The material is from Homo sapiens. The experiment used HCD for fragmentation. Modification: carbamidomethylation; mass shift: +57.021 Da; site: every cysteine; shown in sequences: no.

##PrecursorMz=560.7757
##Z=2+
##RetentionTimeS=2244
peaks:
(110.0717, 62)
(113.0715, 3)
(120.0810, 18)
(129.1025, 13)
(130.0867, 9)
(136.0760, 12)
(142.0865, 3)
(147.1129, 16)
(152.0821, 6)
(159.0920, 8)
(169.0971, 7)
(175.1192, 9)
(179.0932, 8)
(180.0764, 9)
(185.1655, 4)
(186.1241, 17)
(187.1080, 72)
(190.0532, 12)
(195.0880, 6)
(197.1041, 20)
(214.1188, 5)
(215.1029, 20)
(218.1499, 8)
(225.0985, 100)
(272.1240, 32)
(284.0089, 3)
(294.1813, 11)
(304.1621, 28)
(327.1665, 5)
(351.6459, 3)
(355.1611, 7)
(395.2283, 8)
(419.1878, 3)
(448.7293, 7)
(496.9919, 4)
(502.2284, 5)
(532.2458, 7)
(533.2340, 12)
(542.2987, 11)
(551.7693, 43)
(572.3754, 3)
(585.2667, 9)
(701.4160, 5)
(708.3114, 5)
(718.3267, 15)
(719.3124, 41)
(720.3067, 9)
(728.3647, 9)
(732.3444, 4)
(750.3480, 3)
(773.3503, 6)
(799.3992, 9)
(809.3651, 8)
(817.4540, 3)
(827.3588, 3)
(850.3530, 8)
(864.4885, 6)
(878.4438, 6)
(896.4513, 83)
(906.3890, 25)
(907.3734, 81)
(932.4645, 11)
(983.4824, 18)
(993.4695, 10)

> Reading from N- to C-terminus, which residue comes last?
Lysine (K)

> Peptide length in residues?
The peptide has 10 residues.

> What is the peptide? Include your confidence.
HSPAGEFTFK
Certainty: very strong, 99%

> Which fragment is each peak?
b2 (225.0985) | y8 (896.4513) | immonium H (110.0717) | parent-H2O++ (551.7693) | a2 (197.1041) | y9 (983.4824) | immonium F (120.0810) | y1 (147.1129) | y1-H2O (129.1025) | y4 (542.2987) | y2 (294.1813) | y7 (799.3992) | y1-NH3 (130.0867) | y6 (728.3647) | y3 (395.2283) | b8-H2O (809.3651) | int. PA (169.0971) | y8++ (448.7293) | int. PAGE (355.1611) | y8-H2O (878.4438) | y5-H2O++ (327.1665) | int. PAGEF (502.2284) | b7-H2O (708.3114)
Probably mixed in: DVGMWNDER, 2+, precursor 561.24. Ions: y1 (175.1192) | b2 (215.1029) | b3 (272.1240) | y2 (304.1621) | y3 (419.1878) | y4 (533.2340) | y5 (719.3124) | y6 (850.3530) | y7 (907.3734)